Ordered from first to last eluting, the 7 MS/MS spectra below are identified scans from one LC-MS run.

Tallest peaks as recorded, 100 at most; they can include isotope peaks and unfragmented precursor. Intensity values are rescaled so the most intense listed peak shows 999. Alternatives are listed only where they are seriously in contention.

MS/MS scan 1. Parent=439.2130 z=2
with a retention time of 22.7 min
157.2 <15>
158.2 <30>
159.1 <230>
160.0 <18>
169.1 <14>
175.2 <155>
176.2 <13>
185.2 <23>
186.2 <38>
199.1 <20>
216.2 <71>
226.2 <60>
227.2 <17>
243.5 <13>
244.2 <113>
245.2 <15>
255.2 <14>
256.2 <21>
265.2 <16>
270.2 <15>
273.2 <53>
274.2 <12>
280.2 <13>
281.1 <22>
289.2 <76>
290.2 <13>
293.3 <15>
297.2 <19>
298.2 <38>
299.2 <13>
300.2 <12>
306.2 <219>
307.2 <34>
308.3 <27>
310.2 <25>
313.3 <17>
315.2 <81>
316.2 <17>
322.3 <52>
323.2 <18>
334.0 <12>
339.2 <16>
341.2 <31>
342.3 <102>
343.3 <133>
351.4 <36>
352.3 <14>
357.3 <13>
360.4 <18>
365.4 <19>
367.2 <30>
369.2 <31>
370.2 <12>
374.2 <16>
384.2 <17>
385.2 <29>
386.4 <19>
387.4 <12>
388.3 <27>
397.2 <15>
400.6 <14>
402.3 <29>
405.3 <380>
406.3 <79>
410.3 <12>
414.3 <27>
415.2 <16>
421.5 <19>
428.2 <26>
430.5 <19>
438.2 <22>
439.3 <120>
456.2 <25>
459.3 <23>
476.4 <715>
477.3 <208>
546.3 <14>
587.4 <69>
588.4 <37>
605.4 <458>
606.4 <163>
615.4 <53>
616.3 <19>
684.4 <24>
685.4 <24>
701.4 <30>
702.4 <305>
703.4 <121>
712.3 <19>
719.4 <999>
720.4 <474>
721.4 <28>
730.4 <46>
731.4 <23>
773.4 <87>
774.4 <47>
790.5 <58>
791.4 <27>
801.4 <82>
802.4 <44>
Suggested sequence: SANEAVMR
Confidence: 99%
Explained peaks:
| m/z | ion |
|---|---|
| 158.2 | y1-NH3 |
| 159.1 | b2 |
| 175.2 | y1 |
| 256.2 | b3-NH3 |
| 273.2 | b3 |
| 289.2 | y2-NH3 |
| 306.2 | y2 |
| 385.2 | b4-NH3 |
| 388.3 | y3-NH3 |
| 402.3 | b4 |
| 405.3 | y3 |
| 406.3 | y3+i |
| 456.2 | b5-NH3 |
| 459.3 | y4-NH3 |
| 476.4 | y4 |
| 477.3 | y4+i |
| 587.4 | y5-H2O |
| 605.4 | y5 |
| 606.4 | y5+i |
| 685.4 | b7-H2O |
| 701.4 | y6-H2O |
| 702.4 | y6-NH3 |
| 703.4 | b7 |
| 719.4 | y6 |
| 720.4 | y6+i |
| 773.4 | y7-NH3 |
| 774.4 | y7-NH3+i |
| 790.5 | y7 |
| 791.4 | y7+i |

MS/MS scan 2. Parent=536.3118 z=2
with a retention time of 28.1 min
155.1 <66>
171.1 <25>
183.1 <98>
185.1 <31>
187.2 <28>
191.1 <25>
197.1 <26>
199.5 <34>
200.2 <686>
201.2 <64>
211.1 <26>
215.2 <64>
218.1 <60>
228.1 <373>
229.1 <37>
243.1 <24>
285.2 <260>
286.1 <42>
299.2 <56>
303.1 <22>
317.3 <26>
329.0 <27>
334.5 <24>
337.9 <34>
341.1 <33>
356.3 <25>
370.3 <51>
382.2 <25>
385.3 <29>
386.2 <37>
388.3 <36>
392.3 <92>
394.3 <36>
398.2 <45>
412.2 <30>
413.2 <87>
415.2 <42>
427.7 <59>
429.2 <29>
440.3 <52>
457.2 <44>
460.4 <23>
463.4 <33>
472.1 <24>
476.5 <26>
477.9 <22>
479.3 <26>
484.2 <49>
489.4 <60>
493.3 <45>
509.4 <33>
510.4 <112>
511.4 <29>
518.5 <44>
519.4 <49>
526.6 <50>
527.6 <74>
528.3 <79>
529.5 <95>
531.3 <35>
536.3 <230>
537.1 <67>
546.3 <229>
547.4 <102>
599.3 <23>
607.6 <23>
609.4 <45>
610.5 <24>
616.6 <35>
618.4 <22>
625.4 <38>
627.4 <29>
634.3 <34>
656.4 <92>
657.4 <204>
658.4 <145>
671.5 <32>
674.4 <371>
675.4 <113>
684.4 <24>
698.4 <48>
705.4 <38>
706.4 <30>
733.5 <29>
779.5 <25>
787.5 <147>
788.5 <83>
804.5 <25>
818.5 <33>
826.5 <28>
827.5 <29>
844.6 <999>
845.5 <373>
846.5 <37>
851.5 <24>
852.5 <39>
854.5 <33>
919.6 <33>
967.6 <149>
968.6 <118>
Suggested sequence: NLGIQGTAVAK
Confidence: 99%
Explained peaks:
| m/z | ion |
|---|---|
| 200.2 | a2 |
| 211.1 | b2-NH3 |
| 218.1 | y2 |
| 228.1 | b2 |
| 285.2 | b3 |
| 317.3 | y3 |
| 388.3 | y4 |
| 398.2 | b4 |
| 489.4 | y5 |
| 509.4 | b5-NH3 |
| 528.3 | y6-H2O |
| 546.3 | y6 |
| 547.4 | y6+i |
| 656.4 | y7-H2O or a7 |
| 657.4 | y7-NH3 |
| 674.4 | y7 |
| 675.4 | y7+i |
| 684.4 | b7 |
| 787.5 | y8 |
| 788.5 | y8+i |
| 827.5 | y9-NH3 |
| 844.6 | y9 |
| 845.5 | y9+i |
| 854.5 | b9 |

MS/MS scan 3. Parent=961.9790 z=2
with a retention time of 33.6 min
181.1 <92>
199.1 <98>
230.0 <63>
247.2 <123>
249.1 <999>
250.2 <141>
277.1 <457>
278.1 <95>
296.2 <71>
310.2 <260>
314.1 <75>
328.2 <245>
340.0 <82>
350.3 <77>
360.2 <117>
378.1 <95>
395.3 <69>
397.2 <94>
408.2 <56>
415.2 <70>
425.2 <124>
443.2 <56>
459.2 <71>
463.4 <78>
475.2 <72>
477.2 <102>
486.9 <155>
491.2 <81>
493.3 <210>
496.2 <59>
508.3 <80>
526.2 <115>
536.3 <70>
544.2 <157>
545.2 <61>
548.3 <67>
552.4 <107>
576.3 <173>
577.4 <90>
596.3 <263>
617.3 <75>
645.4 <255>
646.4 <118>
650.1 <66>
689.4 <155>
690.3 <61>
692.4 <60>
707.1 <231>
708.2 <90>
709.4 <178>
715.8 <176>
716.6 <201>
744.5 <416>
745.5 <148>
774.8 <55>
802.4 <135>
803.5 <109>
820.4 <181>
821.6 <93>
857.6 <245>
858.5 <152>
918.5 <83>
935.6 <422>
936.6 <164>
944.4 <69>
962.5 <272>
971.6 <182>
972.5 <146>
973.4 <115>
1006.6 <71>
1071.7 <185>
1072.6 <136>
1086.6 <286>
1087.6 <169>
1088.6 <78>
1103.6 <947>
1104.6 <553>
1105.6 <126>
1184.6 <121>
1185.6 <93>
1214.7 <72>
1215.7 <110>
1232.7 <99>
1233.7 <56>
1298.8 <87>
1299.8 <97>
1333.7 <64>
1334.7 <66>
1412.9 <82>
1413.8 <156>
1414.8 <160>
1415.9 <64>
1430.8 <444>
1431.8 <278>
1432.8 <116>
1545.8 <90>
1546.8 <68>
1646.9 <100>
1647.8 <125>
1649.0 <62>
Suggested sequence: YITDPTEPAPEIHVINN
Confidence: 99%
Explained peaks:
| m/z | ion |
|---|---|
| 247.2 | y2 |
| 249.1 | a2 |
| 277.1 | b2 |
| 350.3 | a3 |
| 360.2 | y3 or b3-H2O |
| 378.1 | b3 |
| 459.2 | y4 |
| 475.2 | b4-H2O |
| 493.3 | b4 |
| 552.4 | y10²⁺ |
| 596.3 | y5 |
| 692.4 | y6-NH3 |
| 709.4 | y6 |
| 715.8 | y13²⁺ |
| 802.4 | b7-H2O |
| 820.4 | b7 |
| 821.6 | b7+i |
| 918.5 | y8-NH3 |
| 935.6 | y8 |
| 936.6 | y8+i |
| 1006.6 | y9 |
| 1086.6 | y10-NH3 |
| 1087.6 | y10-NH3+i |
| 1103.6 | y10 |
| 1104.6 | y10+i |
| 1232.7 | y11 |
| 1233.7 | y11+i |
| 1333.7 | y12 |
| 1334.7 | y12+i |
| 1413.8 | y13-NH3 |
| 1414.8 | y13-NH3+i |
| 1430.8 | y13 |
| 1431.8 | y13+i |
| 1545.8 | y14 |
| 1546.8 | y14+i |
| 1646.9 | y15 |
| 1647.8 | y15+i |

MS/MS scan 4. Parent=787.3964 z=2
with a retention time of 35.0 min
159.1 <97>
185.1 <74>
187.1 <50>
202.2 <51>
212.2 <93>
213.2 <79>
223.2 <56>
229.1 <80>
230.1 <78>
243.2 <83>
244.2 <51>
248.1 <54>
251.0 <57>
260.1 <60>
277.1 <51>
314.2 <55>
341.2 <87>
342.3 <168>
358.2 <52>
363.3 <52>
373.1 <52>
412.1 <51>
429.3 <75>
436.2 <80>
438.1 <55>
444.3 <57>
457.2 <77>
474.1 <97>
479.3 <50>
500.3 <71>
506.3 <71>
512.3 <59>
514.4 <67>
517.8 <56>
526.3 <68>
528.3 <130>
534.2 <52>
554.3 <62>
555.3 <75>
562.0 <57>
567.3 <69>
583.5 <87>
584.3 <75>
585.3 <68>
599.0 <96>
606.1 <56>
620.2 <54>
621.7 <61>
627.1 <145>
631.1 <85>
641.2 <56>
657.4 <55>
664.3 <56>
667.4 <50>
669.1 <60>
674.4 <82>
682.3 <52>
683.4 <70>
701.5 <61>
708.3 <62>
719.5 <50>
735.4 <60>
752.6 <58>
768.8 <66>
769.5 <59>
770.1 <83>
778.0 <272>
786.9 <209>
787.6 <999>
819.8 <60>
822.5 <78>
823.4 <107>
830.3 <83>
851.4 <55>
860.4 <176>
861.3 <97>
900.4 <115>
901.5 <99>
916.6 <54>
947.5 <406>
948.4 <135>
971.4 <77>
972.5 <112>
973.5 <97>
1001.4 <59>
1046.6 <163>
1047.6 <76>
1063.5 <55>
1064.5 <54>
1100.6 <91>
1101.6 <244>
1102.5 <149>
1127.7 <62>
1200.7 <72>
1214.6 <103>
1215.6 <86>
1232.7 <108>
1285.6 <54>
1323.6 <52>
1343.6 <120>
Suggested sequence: IDIWVSGENNELGK
Confidence: 90%
Explained peaks:
| m/z | ion |
|---|---|
| 159.1 | immonium W |
| 229.1 | b2 |
| 314.2 | a3 |
| 342.3 | b3 |
| 429.3 | y4-NH3 |
| 500.3 | a4 |
| 528.3 | b4 |
| 657.4 | y6-NH3 |
| 674.4 | y6 |
| 778.0 | p-H2O²⁺ |
| 860.4 | y8 |
| 861.3 | y8+i |
| 900.4 | b8 |
| 947.5 | y9 |
| 948.4 | y9+i |
| 1046.6 | y10 |
| 1047.6 | y10+i |
| 1214.6 | y11-H2O |
| 1232.7 | y11 |

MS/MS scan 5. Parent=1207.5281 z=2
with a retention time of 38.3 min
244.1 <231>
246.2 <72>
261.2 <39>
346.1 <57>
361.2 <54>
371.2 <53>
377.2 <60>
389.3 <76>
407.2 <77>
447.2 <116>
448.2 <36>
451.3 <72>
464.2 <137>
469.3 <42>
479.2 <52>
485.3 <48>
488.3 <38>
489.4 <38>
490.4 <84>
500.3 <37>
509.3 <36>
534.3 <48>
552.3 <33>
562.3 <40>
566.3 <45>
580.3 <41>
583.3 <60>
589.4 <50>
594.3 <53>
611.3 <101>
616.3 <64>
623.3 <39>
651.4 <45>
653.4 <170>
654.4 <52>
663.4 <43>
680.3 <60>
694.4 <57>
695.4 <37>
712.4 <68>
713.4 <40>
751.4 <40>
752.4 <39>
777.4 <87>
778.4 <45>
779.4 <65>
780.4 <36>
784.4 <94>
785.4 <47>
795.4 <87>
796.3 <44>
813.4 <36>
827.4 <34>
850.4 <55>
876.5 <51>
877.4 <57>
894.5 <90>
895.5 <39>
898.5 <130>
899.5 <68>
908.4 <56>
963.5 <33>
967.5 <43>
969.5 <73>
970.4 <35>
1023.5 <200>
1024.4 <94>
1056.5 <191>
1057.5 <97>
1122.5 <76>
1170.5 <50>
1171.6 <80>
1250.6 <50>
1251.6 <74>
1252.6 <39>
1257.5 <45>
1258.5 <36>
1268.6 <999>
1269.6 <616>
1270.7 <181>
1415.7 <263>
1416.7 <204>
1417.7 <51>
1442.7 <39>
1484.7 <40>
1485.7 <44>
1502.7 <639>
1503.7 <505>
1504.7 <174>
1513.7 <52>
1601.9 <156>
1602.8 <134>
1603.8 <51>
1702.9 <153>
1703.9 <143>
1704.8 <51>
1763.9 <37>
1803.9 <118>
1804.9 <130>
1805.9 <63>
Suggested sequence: DQYGFTTVSFPDSANMYEDVK
Confidence: 99%
Explained peaks:
| m/z | ion |
|---|---|
| 244.1 | b2 |
| 246.2 | y2 |
| 361.2 | y3 |
| 389.3 | b3-H2O |
| 407.2 | b3 |
| 447.2 | b4-NH3 |
| 448.2 | b4-NH3+i |
| 464.2 | b4 |
| 490.4 | y4 |
| 583.3 | a5 |
| 594.3 | b5-NH3 |
| 611.3 | b5 |
| 653.4 | y5 |
| 654.4 | y5+i |
| 694.4 | b6-H2O |
| 712.4 | b6 |
| 713.4 | b6+i |
| 784.4 | y6 |
| 795.4 | b7-H2O |
| 813.4 | b7 |
| 894.5 | b8-H2O |
| 898.5 | y7 |
| 899.5 | y7+i |
| 969.5 | y8 |
| 970.4 | y8+i |
| 1056.5 | y9 |
| 1057.5 | y9+i |
| 1171.6 | y10 |
| 1250.6 | y11-H2O |
| 1251.6 | y11-NH3 |
| 1252.6 | y11-NH3+i |
| 1268.6 | y11 |
| 1269.6 | y11+i |
| 1415.7 | y12 |
| 1416.7 | y12+i |
| 1484.7 | y13-H2O |
| 1485.7 | y13-NH3 |
| 1502.7 | y13 |
| 1503.7 | y13+i |
| 1601.9 | y14 |
| 1602.8 | y14+i |
| 1702.9 | y15 |
| 1703.9 | y15+i |
| 1803.9 | y16 |
| 1804.9 | y16+i |

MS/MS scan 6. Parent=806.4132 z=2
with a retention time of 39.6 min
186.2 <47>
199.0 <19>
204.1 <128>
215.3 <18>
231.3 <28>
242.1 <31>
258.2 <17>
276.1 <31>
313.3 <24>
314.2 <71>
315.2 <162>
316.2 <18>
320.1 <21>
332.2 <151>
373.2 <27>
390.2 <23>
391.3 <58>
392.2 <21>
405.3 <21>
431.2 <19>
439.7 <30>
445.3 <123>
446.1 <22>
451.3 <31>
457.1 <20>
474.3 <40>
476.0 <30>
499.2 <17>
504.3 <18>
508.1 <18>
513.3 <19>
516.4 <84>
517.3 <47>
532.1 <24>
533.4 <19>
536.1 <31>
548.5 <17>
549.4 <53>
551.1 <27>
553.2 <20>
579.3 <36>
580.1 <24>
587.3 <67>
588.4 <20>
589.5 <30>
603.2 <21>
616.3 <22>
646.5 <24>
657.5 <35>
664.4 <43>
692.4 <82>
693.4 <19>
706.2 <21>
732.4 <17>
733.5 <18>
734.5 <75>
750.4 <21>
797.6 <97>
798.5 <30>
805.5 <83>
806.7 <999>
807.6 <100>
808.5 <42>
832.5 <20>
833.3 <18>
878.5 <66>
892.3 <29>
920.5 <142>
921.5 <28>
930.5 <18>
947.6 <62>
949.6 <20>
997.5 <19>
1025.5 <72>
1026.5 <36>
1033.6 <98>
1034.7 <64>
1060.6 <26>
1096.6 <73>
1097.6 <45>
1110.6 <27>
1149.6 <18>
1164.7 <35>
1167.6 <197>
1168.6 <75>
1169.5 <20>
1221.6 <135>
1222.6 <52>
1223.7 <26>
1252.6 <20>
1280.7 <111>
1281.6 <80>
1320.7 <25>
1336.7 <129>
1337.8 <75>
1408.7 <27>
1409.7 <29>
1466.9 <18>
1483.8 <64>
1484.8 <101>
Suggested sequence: KFDGMLDAFAALQGK
Confidence: 99%
Explained peaks:
| m/z | ion |
|---|---|
| 186.2 | y2-H2O |
| 204.1 | y2 |
| 258.2 | b2-H2O |
| 276.1 | b2 |
| 314.2 | y3-H2O |
| 332.2 | y3 |
| 373.2 | b3-H2O |
| 391.3 | b3 |
| 392.2 | b3+i |
| 431.2 | b4-NH3 |
| 445.3 | y4 |
| 446.1 | y4+i |
| 516.4 | y5 |
| 579.3 | b5 |
| 587.3 | y6 |
| 588.4 | y6+i |
| 664.4 | a6 |
| 692.4 | b6 |
| 693.4 | b6+i |
| 734.5 | y7 |
| 797.6 | p-H2O²⁺ |
| 878.5 | b8 |
| 920.5 | y9 |
| 921.5 | y9+i |
| 997.5 | a9 |
| 1025.5 | b9 |
| 1026.5 | b9+i |
| 1033.6 | y10 |
| 1034.7 | y10+i |
| 1096.6 | b10 |
| 1097.6 | b10+i |
| 1149.6 | b11-H2O |
| 1164.7 | y11 |
| 1167.6 | b11 |
| 1168.6 | b11+i |
| 1221.6 | y12 |
| 1222.6 | y12+i |
| 1252.6 | a12 |
| 1280.7 | b12 |
| 1281.6 | b12+i |
| 1336.7 | y13 |
| 1337.8 | y13+i |
| 1408.7 | b13 |
| 1483.8 | y14 |

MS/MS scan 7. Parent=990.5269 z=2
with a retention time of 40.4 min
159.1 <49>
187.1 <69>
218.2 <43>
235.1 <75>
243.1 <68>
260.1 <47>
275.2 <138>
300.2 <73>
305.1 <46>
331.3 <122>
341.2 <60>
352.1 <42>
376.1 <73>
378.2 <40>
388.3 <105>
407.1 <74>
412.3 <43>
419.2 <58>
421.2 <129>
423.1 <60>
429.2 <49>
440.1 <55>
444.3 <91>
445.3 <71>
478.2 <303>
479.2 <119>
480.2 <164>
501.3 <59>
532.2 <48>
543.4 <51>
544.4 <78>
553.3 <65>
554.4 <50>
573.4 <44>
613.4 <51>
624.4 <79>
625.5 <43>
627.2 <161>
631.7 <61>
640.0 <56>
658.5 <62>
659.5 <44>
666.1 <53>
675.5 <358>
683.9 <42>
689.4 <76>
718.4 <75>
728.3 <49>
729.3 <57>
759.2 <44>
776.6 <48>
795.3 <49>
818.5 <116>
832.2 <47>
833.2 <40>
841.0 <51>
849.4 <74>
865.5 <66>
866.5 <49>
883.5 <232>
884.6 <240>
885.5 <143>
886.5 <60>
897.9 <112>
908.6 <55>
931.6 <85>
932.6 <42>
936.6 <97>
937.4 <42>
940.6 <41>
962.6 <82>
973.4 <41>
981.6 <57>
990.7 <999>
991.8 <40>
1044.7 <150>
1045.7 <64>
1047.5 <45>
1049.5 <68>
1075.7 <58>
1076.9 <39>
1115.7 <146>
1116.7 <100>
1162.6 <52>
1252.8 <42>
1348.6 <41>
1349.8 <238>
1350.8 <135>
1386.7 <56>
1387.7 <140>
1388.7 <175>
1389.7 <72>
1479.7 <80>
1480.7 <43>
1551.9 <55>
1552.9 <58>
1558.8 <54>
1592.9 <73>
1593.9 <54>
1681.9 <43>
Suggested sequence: SVLESDPHALIEGMLIGAK
Confidence: 99%
Explained peaks:
| m/z | ion |
|---|---|
| 159.1 | a2 |
| 187.1 | b2 |
| 218.2 | y2 |
| 275.2 | y3 |
| 300.2 | b3 |
| 388.3 | y4 |
| 429.2 | b4 |
| 501.3 | y5 |
| 613.4 | b6-H2O |
| 627.2 | y12²⁺ |
| 675.5 | y13²⁺ |
| 689.4 | y7 |
| 728.3 | b7 |
| 776.6 | y15²⁺ |
| 818.5 | y8 |
| 841.0 | y16²⁺ |
| 865.5 | b8 |
| 897.9 | y17²⁺ |
| 931.6 | y9 |
| 932.6 | y9+i |
| 936.6 | b9 |
| 937.4 | b9+i |
| 981.6 | p-H2O²⁺ |
| 1044.7 | y10 |
| 1045.7 | y10+i |
| 1049.5 | b10 |
| 1115.7 | y11 |
| 1116.7 | y11+i |
| 1162.6 | b11 |
| 1252.8 | y12 |
| 1348.6 | b13 |
| 1349.8 | y13 |
| 1350.8 | y13+i |
| 1479.7 | b14 |
| 1480.7 | b14+i |
| 1551.9 | y15 |
| 1552.9 | y15+i |
| 1592.9 | b15 |
| 1593.9 | b15+i |

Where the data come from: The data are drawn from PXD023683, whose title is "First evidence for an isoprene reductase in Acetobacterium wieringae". Pooled cell aggregates bead-beaten, 30 kDa filter washed, FASP with DTT/iodoacetamide and trypsin; nanoLC C18 30 min gradient, Orbitrap Fusion Lumos positive ESI data-dependent acquisition, label-free. Recorded for this sample: organism: enrichment culture (Acetobacterium wieringae and Comamonas sp.); material: cells; medium: H2/bicarbonate minimal medium; treatment: isoprene; time: 10 days. Enzyme: trypsin. The instrument was Orbitrap Fusion Lumos, and the fragmentation method was HCD. Fragment m/z values are accurate only to about 0.5.